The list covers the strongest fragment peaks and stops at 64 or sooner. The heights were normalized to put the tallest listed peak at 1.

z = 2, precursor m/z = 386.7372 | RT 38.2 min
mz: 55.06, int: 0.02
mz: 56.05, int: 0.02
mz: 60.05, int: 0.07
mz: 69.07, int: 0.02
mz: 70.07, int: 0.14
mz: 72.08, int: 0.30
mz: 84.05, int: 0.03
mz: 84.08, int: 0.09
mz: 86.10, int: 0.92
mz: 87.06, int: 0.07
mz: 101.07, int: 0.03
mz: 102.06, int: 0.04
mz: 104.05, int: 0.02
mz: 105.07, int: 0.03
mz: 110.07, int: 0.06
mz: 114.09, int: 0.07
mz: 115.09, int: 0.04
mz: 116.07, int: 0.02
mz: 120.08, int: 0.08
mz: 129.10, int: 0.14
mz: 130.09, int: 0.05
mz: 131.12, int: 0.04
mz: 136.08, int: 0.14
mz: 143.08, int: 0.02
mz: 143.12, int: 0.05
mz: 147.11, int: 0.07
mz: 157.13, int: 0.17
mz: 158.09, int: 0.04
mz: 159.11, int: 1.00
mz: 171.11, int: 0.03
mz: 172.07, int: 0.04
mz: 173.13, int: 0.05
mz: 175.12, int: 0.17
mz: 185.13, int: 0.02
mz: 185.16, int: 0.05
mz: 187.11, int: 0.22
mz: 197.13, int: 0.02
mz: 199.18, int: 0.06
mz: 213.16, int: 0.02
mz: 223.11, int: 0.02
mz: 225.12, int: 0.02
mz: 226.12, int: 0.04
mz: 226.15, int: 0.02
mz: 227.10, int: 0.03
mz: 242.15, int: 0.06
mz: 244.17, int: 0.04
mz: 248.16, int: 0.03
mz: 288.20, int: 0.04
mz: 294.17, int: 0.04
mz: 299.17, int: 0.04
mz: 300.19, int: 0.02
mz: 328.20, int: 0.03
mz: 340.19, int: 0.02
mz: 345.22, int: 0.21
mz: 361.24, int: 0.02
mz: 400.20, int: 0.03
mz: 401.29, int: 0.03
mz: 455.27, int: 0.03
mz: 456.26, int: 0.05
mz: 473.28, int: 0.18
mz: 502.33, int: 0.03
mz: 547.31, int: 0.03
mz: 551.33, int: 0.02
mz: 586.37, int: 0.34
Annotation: {"175.12": "y1+ +R", "288.20": "y2+ +I", "345.22": "y3+ +G", "473.28": "y4+ +Q", "586.37": "y5+ +L", "187.11": "b2+ +SV", "300.19": "b3+ +L", "158.09": "y1-NH3+", "328.20": "y3-NH3+", "455.27": "y4-H2O+", "456.26": "y4-NH3+", "60.05": "a1+", "159.11": "a2+", "143.12": "int. GI-CO", "171.11": "int. GI", "185.16": "int. VL-CO", "213.16": "int. VL", "242.15": "int. LQ", "299.17": "int. LQG", "72.08": "imm V", "84.05": "imm Q-NH3", "86.10": "imm L/I", "101.07": "imm Q"}
ID: SVLQGIR
Match confidence: 0.98
Chemical formula: C33H61N11O10; Calculated mass: 771.4603 Da; Mass error: -0.6 ppm; Explained intensity: 67%; Cleavages seen: 5 of 6; From protein: Proline dehydrogenase (PRODH2, E6ZH40); Position in protein: 436-442; Measured neutral mass: 771.460 Da; Order not fixed by the main ion series: S1-V2

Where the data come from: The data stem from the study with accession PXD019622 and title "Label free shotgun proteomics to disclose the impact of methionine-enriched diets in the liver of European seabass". Sample origin: Dicentrarchus labrax. Sample conditions: material: liver; time: 85 days of feeding. The protease here was trypsin. MS instrument: Q Exactive.